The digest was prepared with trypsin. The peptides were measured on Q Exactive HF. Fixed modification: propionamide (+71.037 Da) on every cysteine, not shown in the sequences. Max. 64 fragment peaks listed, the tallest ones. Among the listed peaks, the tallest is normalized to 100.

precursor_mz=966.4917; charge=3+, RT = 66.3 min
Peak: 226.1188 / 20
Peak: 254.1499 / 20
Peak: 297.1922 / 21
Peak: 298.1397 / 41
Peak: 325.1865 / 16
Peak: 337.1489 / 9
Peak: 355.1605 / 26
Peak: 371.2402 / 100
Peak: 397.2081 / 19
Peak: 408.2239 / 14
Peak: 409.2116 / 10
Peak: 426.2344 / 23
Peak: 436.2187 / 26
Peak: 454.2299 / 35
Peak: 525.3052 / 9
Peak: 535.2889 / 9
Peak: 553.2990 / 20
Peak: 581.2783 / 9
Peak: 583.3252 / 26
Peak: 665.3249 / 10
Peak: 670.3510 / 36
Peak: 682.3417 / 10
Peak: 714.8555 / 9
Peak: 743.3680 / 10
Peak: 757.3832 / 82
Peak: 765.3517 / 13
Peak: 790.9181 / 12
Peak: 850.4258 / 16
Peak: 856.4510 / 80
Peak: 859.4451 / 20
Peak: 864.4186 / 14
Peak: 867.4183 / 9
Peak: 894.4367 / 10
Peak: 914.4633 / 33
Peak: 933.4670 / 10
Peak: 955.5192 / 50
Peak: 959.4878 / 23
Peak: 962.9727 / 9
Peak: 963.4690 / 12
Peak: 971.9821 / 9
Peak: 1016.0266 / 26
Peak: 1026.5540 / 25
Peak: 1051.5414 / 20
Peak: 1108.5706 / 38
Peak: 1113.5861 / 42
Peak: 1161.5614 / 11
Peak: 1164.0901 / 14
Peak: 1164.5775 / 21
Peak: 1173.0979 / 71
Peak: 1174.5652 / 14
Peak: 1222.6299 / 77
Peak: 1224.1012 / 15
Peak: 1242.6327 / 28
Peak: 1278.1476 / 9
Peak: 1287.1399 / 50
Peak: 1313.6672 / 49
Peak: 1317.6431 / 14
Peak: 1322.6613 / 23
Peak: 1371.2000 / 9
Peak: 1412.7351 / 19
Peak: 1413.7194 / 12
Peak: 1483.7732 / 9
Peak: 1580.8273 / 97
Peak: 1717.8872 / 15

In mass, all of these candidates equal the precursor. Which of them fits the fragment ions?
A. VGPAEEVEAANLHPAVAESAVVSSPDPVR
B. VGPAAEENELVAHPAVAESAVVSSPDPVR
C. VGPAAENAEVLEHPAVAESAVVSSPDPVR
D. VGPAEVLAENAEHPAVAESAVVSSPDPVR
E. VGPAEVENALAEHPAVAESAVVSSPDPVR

(E)
Matched b and y ion counts: 28 for A, 24 for B, 25 for C, 30 for D and 34 for E.

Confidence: very high
Fragment assignments:
  371.2402 y3
  1580.8273 y16
  757.3832 y7
  856.4510 y8
  1222.6299 y24²⁺
  1173.0979 y23²⁺
  1287.1399 y25²⁺
  955.5192 y9
  1313.6672 y13
  1113.5861 y11
  298.1397 int PAE
  1108.5706 y22²⁺
  670.3510 y6
  454.2299 b5
  914.4633 y27³⁺
  1242.6327 y12
  583.3252 y5
  1016.0266 y20²⁺
  436.2187 b5-H2O
  355.1605 int GPAE
  1026.5540 y10
  1322.6613 y26²⁺
  426.2344 a5
  959.4878 y19²⁺
  297.1922 a4
  1164.5775 y23-NH3²⁺
  1051.5414 b11
  859.4451 y17²⁺
  226.1188 int GPA
  254.1499 b3
  553.2990 b6
  397.2081 int PAEV
  1412.7351 y14
  325.1865 b4
  1717.8872 y17
  1164.0901 y23-H2O²⁺
  1317.6431 b13
  790.9181 y16²⁺
  963.4690 b10-NH3
  933.4670 y28³⁺
  682.3417 b7
  743.3680 b15²⁺
  971.9821 b20²⁺
  525.3052 a6
  1483.7732 y15
  1278.1476 y25-H2O²⁺
  867.4183 b9
  535.2889 b6-H2O
  1371.2000 y27²⁺
  962.9727 b20-H2O²⁺